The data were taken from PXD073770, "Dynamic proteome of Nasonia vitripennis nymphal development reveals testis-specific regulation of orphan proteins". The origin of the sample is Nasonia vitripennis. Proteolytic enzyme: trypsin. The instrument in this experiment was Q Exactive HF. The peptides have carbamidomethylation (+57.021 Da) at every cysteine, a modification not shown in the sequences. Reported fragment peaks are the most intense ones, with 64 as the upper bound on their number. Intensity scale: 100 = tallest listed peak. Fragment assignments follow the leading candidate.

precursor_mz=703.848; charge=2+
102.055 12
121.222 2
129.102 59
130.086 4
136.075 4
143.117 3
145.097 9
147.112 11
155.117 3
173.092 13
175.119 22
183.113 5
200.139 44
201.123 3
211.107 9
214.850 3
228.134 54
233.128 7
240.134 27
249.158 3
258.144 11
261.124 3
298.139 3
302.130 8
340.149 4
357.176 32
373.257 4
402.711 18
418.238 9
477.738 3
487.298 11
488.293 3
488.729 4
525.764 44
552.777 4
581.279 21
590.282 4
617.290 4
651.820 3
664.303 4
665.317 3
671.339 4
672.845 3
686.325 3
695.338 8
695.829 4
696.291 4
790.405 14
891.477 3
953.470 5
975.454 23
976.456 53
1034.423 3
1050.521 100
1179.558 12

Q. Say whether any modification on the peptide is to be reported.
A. No, there is none to report.

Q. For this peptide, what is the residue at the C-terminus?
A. Arginine (R).

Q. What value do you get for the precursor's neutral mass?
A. 1405.681 Da; that is (m/z − 1.00728) times 2.

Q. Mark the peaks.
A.
  175.119 y1 +R
  487.298 y4 +PSK
  790.405 y7 +SSE
  953.470 y8 +Y
  1050.521 y9 +P
  525.764 y9(2+)
  1179.558 y10 +E
  590.282 y10(2+)
  228.134 b2 +NL
  357.176 b3 +E
  617.290 b5 +PY
  581.279 y10-H2O(2+)
  211.107 b2-NH3
  340.149 b3-NH3
  200.139 a2
  695.338 precursor-NH3(2+)
  233.128 int(PY-CO)
  261.124 int(PY)
  102.055 immonium E
  136.075 immonium Y

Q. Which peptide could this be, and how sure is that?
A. NLEPYSSEPSKR, 99%